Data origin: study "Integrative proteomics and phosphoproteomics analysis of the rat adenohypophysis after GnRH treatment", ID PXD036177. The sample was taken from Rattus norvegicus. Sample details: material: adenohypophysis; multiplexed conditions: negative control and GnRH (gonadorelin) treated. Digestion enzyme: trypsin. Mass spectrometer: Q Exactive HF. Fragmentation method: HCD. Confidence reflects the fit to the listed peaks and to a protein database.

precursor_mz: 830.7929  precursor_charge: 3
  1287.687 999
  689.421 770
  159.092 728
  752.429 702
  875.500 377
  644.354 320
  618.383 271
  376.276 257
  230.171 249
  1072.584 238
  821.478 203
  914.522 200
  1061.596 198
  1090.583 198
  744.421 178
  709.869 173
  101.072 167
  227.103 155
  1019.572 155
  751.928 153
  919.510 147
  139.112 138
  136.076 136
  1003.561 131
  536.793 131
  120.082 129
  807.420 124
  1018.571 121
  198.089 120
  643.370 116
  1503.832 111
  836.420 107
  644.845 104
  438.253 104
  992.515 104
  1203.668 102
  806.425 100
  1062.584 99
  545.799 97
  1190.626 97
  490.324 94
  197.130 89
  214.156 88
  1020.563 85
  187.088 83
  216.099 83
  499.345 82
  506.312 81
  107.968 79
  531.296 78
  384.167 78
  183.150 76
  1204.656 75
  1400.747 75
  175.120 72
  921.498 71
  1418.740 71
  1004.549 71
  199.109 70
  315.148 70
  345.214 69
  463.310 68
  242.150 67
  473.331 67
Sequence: (tmt)-FIQAWQSLPEFGITHFIAR (confident, 99%)
Calculated monoisotopic mass: 2489.3422 Da
Share of listed intensity explained: 60%
Bond coverage: 14 of 18
Measured neutral mass: 2489.357 Da
Residues whose order the peaks leave open: F1-I2, G12-I13, F16-A18
Peak annotations: y1 (175.120) | y4 (506.312) | y5 (643.370) | y6 (744.421) | y8 (914.522) | y9 (1061.596) | y9++ (531.296) | y10 (1190.626) | y11 (1287.687) | y11++ (644.354) | b2 (490.324) | b3 (618.383) | b4 (689.421) | b5 (875.500) | b6 (1003.561) | b7 (1090.583) | b8 (1203.668) | y17-NH3++ (992.515) | b7-H2O (1072.584) | int(QS-H2O) (198.089) | int(PE-CO) (199.109) | int(IQ-CO) (214.156) | int(QS) (216.099) | int(PE) (227.103) | int(IQ) (242.150) | int(WQ) (315.148) | imm(Q) (101.072) | imm(F) (120.082) | imm(W) (159.092) | intact tag (230.171)